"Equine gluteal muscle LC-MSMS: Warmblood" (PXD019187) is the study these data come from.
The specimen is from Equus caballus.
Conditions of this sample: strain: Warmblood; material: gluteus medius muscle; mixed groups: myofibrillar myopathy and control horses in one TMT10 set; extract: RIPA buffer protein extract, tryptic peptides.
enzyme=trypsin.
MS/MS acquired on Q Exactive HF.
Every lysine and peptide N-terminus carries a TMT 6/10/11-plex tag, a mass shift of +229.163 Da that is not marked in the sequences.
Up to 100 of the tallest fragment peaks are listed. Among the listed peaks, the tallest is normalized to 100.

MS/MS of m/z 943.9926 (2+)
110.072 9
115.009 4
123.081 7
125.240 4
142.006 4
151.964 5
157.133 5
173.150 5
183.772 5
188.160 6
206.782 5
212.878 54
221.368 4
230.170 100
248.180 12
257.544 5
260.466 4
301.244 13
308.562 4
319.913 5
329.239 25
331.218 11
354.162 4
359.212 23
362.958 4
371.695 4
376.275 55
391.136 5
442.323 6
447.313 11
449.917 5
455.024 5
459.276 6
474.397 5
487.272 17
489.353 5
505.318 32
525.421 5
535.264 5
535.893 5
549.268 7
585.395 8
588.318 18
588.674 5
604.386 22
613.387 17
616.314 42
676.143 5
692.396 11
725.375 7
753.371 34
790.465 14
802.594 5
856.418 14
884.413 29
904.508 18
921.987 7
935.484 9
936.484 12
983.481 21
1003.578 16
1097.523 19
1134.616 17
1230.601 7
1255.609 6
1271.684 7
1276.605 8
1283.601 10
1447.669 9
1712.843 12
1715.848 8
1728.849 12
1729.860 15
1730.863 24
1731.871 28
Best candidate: EQEHMVNWVEK (firm)
Modifications: only the fixed ones
Calculated mass: 1885.9762 Da
Cleavages seen: 10 of 10
Observed mass: 1885.971 Da
Order not fixed by the main ion series: none
Peaks accounted for: 376.275 = y1+ +K; 505.318 = y2+ +E; 604.386 = y3+ +V; 790.465 = y4+ +W; 904.508 = y5+ +N; 1003.578 = y6+ +V; 1134.616 = y7+ +M; 1271.684 = y8+ +H; 359.212 = b1+ +E; 487.272 = b2+ +Q; 616.314 = b3+ +E; 753.371 = b4+ +H; 884.413 = b5+ +M; 983.481 = b6+ +V; 1097.523 = b7+ +N; 549.268 = b7++; 1283.601 = b8+ +W; 331.218 = a1+; 459.276 = a2+; 588.318 = a3+; 725.375 = a4+; 856.418 = a5+; 1255.609 = a8+; 935.484 = precursor-NH3++; 110.072 = imm(H); 230.170 = cleaved tag